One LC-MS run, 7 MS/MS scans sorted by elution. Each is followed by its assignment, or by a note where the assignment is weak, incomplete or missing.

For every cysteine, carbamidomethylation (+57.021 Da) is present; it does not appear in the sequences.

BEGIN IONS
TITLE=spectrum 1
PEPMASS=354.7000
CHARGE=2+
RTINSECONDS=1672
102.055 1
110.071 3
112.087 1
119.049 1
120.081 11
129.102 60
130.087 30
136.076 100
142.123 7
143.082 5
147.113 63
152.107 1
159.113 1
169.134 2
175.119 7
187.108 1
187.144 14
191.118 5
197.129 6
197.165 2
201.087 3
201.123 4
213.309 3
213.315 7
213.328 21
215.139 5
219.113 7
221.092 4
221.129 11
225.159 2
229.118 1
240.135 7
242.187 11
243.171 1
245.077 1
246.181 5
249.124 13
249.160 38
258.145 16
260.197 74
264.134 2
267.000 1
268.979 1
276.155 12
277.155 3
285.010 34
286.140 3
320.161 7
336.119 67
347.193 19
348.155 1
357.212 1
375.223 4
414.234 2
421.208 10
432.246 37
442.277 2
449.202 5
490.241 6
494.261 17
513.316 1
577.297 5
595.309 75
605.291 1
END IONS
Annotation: nothing assigned
Peptide matches: none found

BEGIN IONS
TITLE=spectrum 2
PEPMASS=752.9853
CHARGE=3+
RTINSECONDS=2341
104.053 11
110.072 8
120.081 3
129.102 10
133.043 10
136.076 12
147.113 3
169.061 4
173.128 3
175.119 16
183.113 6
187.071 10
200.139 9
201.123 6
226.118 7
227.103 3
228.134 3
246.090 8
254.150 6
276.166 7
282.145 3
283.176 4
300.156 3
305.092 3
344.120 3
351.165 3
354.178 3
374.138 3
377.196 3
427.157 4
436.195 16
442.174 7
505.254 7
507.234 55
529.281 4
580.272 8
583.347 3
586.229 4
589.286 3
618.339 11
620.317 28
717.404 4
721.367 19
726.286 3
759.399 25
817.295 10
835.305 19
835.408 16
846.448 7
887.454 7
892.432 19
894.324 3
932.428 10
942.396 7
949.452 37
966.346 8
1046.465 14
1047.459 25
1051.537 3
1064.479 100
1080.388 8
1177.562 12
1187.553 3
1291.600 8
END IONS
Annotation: nothing assigned
Peptide matches: no peptide assigned

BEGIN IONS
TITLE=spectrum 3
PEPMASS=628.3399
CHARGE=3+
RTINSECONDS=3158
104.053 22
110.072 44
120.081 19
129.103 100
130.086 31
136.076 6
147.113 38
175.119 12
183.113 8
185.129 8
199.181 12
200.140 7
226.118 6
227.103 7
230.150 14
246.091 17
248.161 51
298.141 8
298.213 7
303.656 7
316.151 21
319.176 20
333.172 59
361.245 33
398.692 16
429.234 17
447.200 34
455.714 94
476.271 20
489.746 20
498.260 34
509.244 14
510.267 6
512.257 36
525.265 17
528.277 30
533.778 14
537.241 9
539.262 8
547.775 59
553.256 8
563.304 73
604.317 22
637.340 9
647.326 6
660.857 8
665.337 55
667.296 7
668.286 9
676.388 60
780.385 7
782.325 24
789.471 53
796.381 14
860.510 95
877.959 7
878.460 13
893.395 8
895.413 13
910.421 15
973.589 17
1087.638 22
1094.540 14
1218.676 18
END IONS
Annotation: nothing assigned
Peptide matches: unknown

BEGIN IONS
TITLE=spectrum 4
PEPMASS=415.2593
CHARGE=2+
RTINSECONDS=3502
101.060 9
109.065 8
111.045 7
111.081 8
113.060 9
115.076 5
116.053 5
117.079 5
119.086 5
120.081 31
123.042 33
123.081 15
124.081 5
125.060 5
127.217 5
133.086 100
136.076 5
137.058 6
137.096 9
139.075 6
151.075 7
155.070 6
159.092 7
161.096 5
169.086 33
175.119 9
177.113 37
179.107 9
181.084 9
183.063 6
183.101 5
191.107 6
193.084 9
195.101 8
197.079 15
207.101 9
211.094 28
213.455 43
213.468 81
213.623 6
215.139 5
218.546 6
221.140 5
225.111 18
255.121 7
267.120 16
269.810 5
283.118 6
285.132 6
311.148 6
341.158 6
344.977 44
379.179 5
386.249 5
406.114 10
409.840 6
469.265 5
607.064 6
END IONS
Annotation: nothing assigned
Peptide matches: unassigned

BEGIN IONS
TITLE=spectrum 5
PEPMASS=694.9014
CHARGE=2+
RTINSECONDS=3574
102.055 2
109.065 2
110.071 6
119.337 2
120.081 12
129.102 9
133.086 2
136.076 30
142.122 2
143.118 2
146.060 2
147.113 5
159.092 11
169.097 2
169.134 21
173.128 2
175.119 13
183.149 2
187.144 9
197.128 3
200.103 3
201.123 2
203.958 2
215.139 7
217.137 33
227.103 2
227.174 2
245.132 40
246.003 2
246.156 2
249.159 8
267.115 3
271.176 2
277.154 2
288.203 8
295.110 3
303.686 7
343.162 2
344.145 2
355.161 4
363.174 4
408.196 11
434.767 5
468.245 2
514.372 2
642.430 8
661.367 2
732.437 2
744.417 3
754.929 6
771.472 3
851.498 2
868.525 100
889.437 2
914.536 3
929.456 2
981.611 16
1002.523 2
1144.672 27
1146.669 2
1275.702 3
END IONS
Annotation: nothing assigned
Peptide matches: not identified

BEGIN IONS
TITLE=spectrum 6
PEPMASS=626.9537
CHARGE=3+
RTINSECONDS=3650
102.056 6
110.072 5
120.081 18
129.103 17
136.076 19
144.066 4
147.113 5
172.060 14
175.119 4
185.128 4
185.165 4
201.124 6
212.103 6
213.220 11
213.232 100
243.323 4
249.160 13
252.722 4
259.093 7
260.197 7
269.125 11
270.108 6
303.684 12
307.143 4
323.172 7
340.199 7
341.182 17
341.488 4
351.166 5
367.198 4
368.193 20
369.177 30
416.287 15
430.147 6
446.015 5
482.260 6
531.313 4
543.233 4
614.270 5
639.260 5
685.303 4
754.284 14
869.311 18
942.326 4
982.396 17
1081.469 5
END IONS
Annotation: nothing assigned
Peptide matches: unidentified

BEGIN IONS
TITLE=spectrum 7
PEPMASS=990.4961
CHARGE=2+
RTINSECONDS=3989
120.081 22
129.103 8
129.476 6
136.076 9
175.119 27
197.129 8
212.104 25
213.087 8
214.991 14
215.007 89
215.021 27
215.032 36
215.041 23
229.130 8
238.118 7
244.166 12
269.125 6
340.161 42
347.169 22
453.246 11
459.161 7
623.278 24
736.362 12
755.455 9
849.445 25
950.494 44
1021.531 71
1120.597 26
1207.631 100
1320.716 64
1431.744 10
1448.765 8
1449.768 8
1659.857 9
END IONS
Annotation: nothing assigned
Peptide matches: no peptide assigned

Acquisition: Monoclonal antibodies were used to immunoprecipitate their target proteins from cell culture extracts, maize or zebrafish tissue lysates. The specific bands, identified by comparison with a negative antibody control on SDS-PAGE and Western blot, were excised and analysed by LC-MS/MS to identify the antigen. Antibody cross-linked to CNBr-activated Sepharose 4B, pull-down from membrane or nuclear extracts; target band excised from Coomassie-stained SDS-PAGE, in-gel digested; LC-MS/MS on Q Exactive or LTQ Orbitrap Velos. Conditions of this sample: material: SDS-PAGE gel band of immunoprecipitate; treatment: immunoprecipitation with monoclonal antibody; extract: antibody pull-down, in-gel digest. The proteins underwent trypsin digestion. Ion dissociation was performed by HCD.